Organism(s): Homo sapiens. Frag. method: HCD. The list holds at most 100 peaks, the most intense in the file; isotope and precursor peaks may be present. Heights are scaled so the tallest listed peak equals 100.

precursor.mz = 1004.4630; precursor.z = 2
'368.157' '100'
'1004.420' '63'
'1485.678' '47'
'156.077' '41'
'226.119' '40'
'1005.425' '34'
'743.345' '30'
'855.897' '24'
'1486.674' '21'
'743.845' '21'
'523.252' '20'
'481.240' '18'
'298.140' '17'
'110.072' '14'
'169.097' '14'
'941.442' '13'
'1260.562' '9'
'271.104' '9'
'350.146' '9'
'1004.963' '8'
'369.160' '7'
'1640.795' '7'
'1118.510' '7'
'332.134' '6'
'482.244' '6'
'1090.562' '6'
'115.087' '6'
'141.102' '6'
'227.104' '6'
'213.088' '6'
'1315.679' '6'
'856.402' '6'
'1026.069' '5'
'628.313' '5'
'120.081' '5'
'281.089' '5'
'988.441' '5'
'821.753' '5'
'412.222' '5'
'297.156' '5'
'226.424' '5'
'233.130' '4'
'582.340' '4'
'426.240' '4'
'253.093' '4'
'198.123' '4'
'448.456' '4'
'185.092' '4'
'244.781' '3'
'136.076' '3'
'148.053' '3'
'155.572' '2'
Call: APEPQPQGFDNQAFLPDH
Est. probability: 0.99
Mods: none
Chemical formula: C90H126N24O29
Theoretical neutral mass: 2006.9123 Da
Precursor error: -0.4 ppm
Share of listed intensity explained: 71%
Bonds covered: 10 of 17
Order taken from the database: A1-P2, P4-Q5, P6-Q7, G8-D10, N11-A13
Fragment assignments:
| m/z | ion |
|---|---|
| 110.072 | immonium H |
| 120.081 | immonium F |
| 141.102 | a2 |
| 156.077 | y1 |
| 169.097 | b2 |
| 185.092 | PD-CO internal |
| 198.123 | PQ-CO internal |
| 213.088 | PD internal |
| 226.119 | PQ internal |
| 227.104 | PE internal |
| 253.093 | y2-H2O |
| 271.104 | y2 |
| 298.140 | b3 |
| 350.146 | y3-H2O |
| 368.157 | y3 |
| 369.160 | y3 iso1 |
| 481.240 | y4 |
| 482.244 | y4 iso1 |
| 523.252 | b5 |
| 628.313 | y5 |
| 743.345 | y13++ |
| 743.845 | y13++ iso1 |
| 855.897 | y15++ |
| 856.402 | y15++ iso1 |
| 941.442 | y8 |
| 1260.562 | y11 |
| 1485.678 | y13 |
| 1486.674 | y13 iso1 |